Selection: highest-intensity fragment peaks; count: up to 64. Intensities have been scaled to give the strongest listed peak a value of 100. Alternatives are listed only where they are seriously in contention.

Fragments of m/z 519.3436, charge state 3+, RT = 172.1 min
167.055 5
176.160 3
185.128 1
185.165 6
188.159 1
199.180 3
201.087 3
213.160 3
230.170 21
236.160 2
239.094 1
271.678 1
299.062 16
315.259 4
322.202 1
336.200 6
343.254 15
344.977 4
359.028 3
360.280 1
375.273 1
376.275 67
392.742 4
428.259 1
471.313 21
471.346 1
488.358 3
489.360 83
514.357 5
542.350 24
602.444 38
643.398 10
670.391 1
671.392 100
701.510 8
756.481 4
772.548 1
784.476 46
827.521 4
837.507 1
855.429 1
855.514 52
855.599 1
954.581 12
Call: [TMT6plex]-IQAELAVILK[TMT6plex]
Posterior probability: 0.99
PTMs: a TMT 6/10/11-plex tag on the N-terminus and a TMT 6/10/11-plex tag on K10
Molecular formula: C67[13C]8H132N14[15N]2O18
Calculated monoisotopic mass: 1555.0115 Da
Explained intensity: 90%
Cleavages seen: 9 of 9
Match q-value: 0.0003
Neutral mass: 1555.009 Da
Peaks accounted for: b(4)+ (671.392); y(2)+ (489.360); y(1)+ (376.275); b(6)+ (855.514); b(5)+ (784.476); y(3)+ (602.444); b(3)+ (542.350); b(2)+ (471.313); tag ion (230.170); b(1)+ (343.254); b(7)+ (954.581); a(4)+ (643.398); y(4)+ (701.510); internal-VI-CO (185.165); a(3)+ (514.357); a(6)+ (827.521); a(1)+ (315.259); a(5)+ (756.481); internal-AE (201.087); internal-VI (213.160); y(5)+ (772.548); y(2)-H2O+ (471.346); internal-LA (185.128); b(6)-H2O+ (837.507)

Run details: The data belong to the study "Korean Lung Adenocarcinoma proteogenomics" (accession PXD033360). The sample material stems from Homo sapiens. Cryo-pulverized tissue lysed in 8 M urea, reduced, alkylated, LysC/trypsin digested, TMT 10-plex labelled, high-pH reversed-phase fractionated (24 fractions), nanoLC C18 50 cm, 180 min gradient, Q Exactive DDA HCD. The sample: material: lung tissue; clinical group: never-smoker lung adenocarcinoma without EGFR or ALK alteration; extract: tryptic peptides, high-pH reversed-phase fraction, global proteome; fraction: 18. Enzymatic digestion was performed using trypsin. Spectra were recorded on Q Exactive using HCD fragmentation.